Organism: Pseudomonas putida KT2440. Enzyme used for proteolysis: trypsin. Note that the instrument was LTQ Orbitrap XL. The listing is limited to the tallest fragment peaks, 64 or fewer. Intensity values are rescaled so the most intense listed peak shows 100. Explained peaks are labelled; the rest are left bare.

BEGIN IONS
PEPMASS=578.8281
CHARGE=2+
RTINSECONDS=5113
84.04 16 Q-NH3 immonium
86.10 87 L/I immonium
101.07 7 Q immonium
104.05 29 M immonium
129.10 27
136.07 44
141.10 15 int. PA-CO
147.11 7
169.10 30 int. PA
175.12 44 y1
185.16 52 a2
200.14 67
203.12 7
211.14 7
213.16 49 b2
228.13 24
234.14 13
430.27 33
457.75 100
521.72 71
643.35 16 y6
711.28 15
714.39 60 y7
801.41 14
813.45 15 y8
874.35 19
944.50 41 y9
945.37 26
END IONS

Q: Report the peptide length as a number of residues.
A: 11 residues in total.

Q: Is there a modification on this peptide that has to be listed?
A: No modification to report.

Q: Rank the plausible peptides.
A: LVMVAAQTPAR
Estimated confidence: 99%
Runners-up: n/a